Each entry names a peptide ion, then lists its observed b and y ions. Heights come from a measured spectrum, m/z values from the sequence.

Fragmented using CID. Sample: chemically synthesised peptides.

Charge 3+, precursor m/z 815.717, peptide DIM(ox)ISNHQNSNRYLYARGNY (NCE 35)
229.12 ... 1 b2
255.13 ... 1 y4^2
296.12 ... 1 y2
353.15 ... 1 y3
372.18 ... 1 y6^2
376.15 ... 9 b3
414.19 ... 1 b7^2
478.22 ... 1 b8^2
489.24 ... 2 b4
509.25 ... 1 y4
510.25 ... 1 y8^2
535.24 ... 1 b9^2
576.27 ... 1 b5
580.28 ... 2 y5
588.30 ... 2 y9^2
635.78 ... 1 b11^2
645.32 ... 3 y10^2
688.84 ... 5 y11^2
713.83 ... 2 b12^2
743.35 ... 5 y6
745.86 ... 8 y12^2
809.89 ... 1 y13^2
827.37 ... 2 b7
851.90 ... 3 b14^2
856.43 ... 3 y7
878.42 ... 26 y14^2
933.43 ... 2 b15^2
935.44 ... 26 y15^2
955.43 ... 3 b8
968.95 ... 1 b16^2
978.96 ... 100 y16^2
1019.49 ... 4 y8
1035.50 ... 53 y17^2
1047.00 ... 1 b17^2
1069.47 ... 3 b9
1075.51 ... 1 b18^2
1109.02 ... 20 y18^2
1132.53 ... 1 b19^2
1156.51 ... 1 b10
1165.56 ... 1 y19^2
1175.60 ... 1 y9
1270.55 ... 1 b11
1289.64 ... 1 y10
1376.67 ... 1 y11
1426.65 ... 1 b12
1490.71 ... 1 y12
1702.80 ... 1 b14
1865.86 ... 1 b15

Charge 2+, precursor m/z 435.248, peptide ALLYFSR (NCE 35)
175.12 ... 30 y1
185.13 ... 37 b2
262.15 ... 6 y2
298.21 ... 28 b3
343.19 ... 28 y5^2
399.73 ... 5 y6^2
409.22 ... 31 y3
461.28 ... 11 b4
572.28 ... 69 y4
608.34 ... 4 b5
685.37 ... 100 y5
695.38 ... 1 b6
798.45 ... 1 y6

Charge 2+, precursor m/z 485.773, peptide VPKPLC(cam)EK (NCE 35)
147.11 ... 1 y1
197.13 ... 6 b2
268.18 ... 1 b5^2
275.14 ... 1 y4^2
276.16 ... 1 y2
323.67 ... 1 y5^2
325.22 ... 9 b3
387.71 ... 57 y6^2
412.72 ... 1 b7^2
422.28 ... 1 b4
436.19 ... 100 y3
436.24 ... 100 y7^2
535.36 ... 1 b5
549.27 ... 2 y4
646.32 ... 74 y5
695.39 ... 2 b6
774.42 ... 21 y6
824.43 ... 6 b7
871.47 ... 6 y7

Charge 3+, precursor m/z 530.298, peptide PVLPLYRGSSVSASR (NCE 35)
175.12 ... 1 y1
197.13 ... 11 b2
260.15 ... 1 y5^2
262.15 ... 1 y2
310.21 ... 9 b3
333.19 ... 1 y3
375.69 ... 1 y8^2
407.27 ... 1 b4
420.22 ... 1 y4
420.26 ... 1 b7^2
448.77 ... 1 b8^2
453.74 ... 1 y9^2
492.29 ... 1 b9^2
519.29 ... 1 y5
520.35 ... 1 b5
535.27 ... 1 y10^2
535.80 ... 1 b10^2
585.34 ... 1 b11^2
591.81 ... 1 y11^2
606.32 ... 1 y6
628.85 ... 1 b12^2
640.34 ... 100 y12^2
664.37 ... 1 b13^2
683.41 ... 1 b6
693.35 ... 1 y7
696.88 ... 69 y13^2
707.89 ... 1 b14^2
746.42 ... 9 y14^2
750.37 ... 1 y8
839.51 ... 1 b7
896.54 ... 1 b8
906.48 ... 1 y9
983.57 ... 1 b9
1070.60 ... 1 b10
1169.67 ... 1 b11

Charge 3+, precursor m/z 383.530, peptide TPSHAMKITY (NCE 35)
182.08 ... 8 y1
199.11 ... 2 b2
212.10 ... 2 b4^2
247.62 ... 1 b5^2
262.66 ... 1 y4^2
283.13 ... 3 y2
286.14 ... 1 b3
313.14 ... 1 b6^2
328.18 ... 1 y5^2
363.70 ... 4 y6^2
396.21 ... 1 y3
423.20 ... 3 b4
432.23 ... 5 y7^2
433.73 ... 4 b8^2
475.74 ... 30 y8^2
484.26 ... 5 b9^2
494.24 ... 1 b5
524.27 ... 100 y9^2
524.31 ... 100 y4
625.28 ... 1 b6
655.35 ... 3 y5
726.39 ... 2 y6
753.37 ... 1 b7
863.44 ... 1 y7
866.46 ... 1 b8
950.48 ... 1 y8

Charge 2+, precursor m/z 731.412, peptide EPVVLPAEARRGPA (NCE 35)
227.10 ... 1 b2
244.13 ... 1 y3
326.17 ... 1 b3
378.71 ... 1 y7^2
400.23 ... 3 y4
414.23 ... 1 y8^2
425.24 ... 3 b4
462.75 ... 3 y9^2
519.30 ... 4 y10^2
538.32 ... 2 b5
556.33 ... 2 y5
568.83 ... 6 y11^2
609.85 ... 6 b11^2
618.36 ... 7 y12^2
627.37 ... 10 y6
635.38 ... 1 b6
638.36 ... 4 b12^2
666.89 ... 100 y13^2
686.89 ... 20 b13^2
706.41 ... 1 b7
756.41 ... 1 y7
827.45 ... 1 y8
835.46 ... 3 b8
906.49 ... 1 b9
924.50 ... 17 y9
1037.59 ... 3 y10
1062.59 ... 1 b10
1136.65 ... 2 y11
1218.70 ... 1 b11
1235.72 ... 1 y12
1275.72 ... 1 b12
1332.77 ... 1 y13
1372.77 ... 1 b13

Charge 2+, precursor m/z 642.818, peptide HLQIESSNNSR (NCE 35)
251.15 ... 39 b2
262.15 ... 1 y2
311.17 ... 1 b5^2
376.19 ... 1 y3
379.21 ... 8 b3
397.18 ... 1 y7^2
398.20 ... 1 b7^2
455.22 ... 1 b8^2
490.24 ... 4 y4
492.29 ... 15 b4
512.25 ... 1 b9^2
517.75 ... 1 y9^2
555.76 ... 1 b10^2
574.29 ... 4 y10^2
577.27 ... 8 y5
621.34 ... 19 b5
664.30 ... 26 y6
708.37 ... 3 b6
793.34 ... 40 y7
795.40 ... 2 b7
906.43 ... 52 y8
909.44 ... 1 b8
1023.49 ... 2 b9
1034.49 ... 100 y9
1110.52 ... 2 b10
1147.57 ... 16 y10

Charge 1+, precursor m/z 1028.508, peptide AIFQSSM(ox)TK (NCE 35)
332.20 ... 5 b3
395.20 ... 19 y3
460.26 ... 15 b4
482.23 ... 27 y4
547.29 ... 21 b5
569.26 ... 56 y5
634.32 ... 16 b6
697.32 ... 24 y6
781.35 ... 16 b7
844.39 ... 100 y7
882.40 ... 22 b8
957.47 ... 4 y8